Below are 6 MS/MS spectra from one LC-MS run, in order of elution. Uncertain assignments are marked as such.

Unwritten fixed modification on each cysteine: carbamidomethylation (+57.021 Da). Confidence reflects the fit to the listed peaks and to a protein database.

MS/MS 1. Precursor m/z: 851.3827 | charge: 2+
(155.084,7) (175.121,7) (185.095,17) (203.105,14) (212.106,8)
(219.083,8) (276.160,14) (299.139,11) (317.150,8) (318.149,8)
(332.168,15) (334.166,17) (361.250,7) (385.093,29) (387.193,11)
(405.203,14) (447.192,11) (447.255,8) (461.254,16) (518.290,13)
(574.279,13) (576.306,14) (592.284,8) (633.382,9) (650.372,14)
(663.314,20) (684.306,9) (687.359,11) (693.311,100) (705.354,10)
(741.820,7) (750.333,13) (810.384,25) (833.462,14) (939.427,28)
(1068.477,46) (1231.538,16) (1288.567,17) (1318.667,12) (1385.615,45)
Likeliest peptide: TTNPGYEEFSDNATR
Match confidence: 99%
What each peak is: 175.121 is y_1+, 461.254 is y_4+, 663.314 is y_6+, 810.384 is y_7+, 939.427 is y_8+, 1068.477 is y_9+, 1231.538 is y_10+, 1288.567 is y_11+, 1385.615 is y_12+, 693.311 is y_12++, 750.333 is y_13++, 203.105 is b_2+, 317.150 is b_3+, 684.306 is y_12-H2O++, 741.820 is y_13-NH3++, 185.095 is b_2-H2O+, 299.139 is b_3-H2O+, 155.084 is int. PG, 212.106 is int. NP, 318.149 is int. PGY, 447.192 is int. PGYE

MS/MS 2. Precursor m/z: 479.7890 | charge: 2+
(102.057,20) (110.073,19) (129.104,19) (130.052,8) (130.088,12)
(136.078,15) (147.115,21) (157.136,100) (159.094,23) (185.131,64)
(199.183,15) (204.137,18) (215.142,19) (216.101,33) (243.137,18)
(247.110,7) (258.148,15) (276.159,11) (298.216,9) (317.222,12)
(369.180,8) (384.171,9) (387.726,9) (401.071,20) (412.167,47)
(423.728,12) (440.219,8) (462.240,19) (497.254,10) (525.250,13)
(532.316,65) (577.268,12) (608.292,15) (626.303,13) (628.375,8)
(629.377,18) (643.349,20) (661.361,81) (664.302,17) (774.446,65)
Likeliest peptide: ALIEGGTLGK
Match confidence: 99%
What each peak is: 147.115 is y_1+, 204.137 is y_2+, 317.222 is y_3+, 532.316 is y_6+, 661.361 is y_7+, 774.446 is y_8+, 387.726 is y_8++, 185.131 is b_2+, 298.216 is b_3+, 129.104 is y_1-H2O+, 130.088 is y_1-NH3+, 258.148 is y_6-NH3++, 643.349 is y_7-H2O+, 157.136 is a_2+, 215.142 is int. TL, 216.101 is int. GGT, 243.137 is int. IE, 102.057 is E immonium

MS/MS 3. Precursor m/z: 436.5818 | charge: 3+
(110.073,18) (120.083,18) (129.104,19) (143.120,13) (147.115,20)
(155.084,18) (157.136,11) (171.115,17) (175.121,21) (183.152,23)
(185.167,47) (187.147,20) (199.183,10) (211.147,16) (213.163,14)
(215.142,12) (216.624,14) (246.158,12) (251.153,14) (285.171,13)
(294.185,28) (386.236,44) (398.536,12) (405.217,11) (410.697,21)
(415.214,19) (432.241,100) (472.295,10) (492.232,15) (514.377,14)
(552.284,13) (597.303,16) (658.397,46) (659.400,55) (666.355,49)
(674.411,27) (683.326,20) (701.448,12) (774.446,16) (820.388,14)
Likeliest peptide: QRFPIGSVEFK
Match confidence: 99%
What each peak is: 147.115 is y_1+, 294.185 is y_2+, 666.355 is y_6+, 285.171 is b_2+, 432.241 is b_3+, 216.624 is b_3++, 129.104 is y_1-H2O+, 405.217 is y_3-H2O+, 415.214 is b_3-NH3+, 120.083 is F immonium

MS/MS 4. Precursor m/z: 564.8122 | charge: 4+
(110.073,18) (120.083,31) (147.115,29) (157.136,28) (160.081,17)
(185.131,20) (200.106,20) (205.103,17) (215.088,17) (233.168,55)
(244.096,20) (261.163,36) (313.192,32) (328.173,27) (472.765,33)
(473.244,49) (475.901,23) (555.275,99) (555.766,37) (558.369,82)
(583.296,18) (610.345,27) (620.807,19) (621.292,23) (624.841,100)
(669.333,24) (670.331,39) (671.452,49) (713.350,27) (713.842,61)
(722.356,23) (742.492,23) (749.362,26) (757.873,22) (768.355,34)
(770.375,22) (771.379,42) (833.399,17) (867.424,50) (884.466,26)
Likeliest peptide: QITMHPGAHVGAGADAAIAQIVK
Match confidence: 60%
What each peak is: 147.115 is y_1+, 558.369 is y_5+, 671.452 is y_6+, 742.492 is y_7+, 722.356 is b_15++, 757.873 is b_16++, 620.807 is b_13-NH3++, 713.350 is b_15-H2O++, 713.842 is b_15-NH3++, 749.362 is b_16-NH3++, 200.106 is int. AGA, 244.096 is int. GAD, 313.192 is int. IAQ, 110.073 is H immonium

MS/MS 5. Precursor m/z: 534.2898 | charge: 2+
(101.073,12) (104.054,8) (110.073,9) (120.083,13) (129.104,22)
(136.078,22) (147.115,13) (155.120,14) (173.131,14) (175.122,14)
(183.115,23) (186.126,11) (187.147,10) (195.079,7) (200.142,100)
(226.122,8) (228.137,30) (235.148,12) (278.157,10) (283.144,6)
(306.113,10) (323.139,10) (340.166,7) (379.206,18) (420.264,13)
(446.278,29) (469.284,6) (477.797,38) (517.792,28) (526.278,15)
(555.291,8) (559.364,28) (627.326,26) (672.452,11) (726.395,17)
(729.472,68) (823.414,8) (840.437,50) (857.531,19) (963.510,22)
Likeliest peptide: NLNVTFTMK
Match confidence: 99%
What each peak is: 147.115 is y_1+, 278.157 is y_2+, 379.206 is y_3+, 526.278 is y_4+, 627.326 is y_5+, 726.395 is y_6+, 840.437 is y_7+, 228.137 is b_2+, 129.104 is y_1-H2O+, 823.414 is y_7-NH3+, 200.142 is a_2+, 104.054 is M immonium, 120.083 is F immonium
Probable co-eluting peptide: NPQGLISALR, charge 2, m/z 534.82; its peaks: 175.122 is y_1+, 340.166 is b_3+, 446.278 is y_4+, 559.364 is y_5+, 672.452 is y_6+, 729.472 is y_7+, 857.531 is y_8+

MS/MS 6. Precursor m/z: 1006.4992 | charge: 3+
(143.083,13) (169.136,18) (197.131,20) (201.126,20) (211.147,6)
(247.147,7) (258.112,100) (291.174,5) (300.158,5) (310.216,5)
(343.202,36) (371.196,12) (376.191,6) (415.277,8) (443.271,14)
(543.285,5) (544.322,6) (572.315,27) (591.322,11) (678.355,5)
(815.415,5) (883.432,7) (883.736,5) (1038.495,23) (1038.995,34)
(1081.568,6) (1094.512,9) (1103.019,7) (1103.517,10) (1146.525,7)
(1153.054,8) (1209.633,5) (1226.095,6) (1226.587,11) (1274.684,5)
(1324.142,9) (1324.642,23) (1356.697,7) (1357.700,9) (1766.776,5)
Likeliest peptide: AADIPVFVEPIVYDNDITDDHSPEFAK
Match confidence: 90%
What each peak is: 591.322 is y_5+, 678.355 is y_6+, 815.415 is y_7+, 1146.525 is y_10+, 1766.776 is y_15+, 1038.495 is y_18++, 1103.019 is y_19++, 1226.095 is y_21++, 1324.142 is y_23++, 143.083 is b_2+, 258.112 is b_3+, 371.196 is b_4+, 201.126 is y_2-NH3+, 1094.512 is y_19-NH3++, 343.202 is a_4+, 169.136 is int. PV-CO, 197.131 is int. PV, 211.147 is int. IP, 247.147 is int. VF, 300.158 is int. ADI, 310.216 is int. IPV, 376.191 is int. FVE, 443.271 is int. PVFV, 572.315 is int. PVFVE, 1038.995 is y_18++ isotope, 1103.517 is y_19++ isotope, 1226.587 is y_21++ isotope, 1324.642 is y_23++ isotope

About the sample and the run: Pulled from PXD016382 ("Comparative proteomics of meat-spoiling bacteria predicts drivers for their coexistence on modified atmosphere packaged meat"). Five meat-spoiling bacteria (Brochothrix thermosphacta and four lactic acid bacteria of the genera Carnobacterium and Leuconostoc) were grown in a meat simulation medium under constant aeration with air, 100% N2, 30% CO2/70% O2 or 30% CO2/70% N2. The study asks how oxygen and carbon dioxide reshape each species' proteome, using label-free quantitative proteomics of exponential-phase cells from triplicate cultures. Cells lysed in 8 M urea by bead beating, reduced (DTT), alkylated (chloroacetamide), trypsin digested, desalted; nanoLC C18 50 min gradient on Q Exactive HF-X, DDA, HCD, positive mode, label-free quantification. Sample conditions: material: bacterial cells; medium: meat simulation medium; time: exponential growth phase. Peptides were produced with trypsin as the protease. Run on Q Exactive HF-X, fragmented with HCD.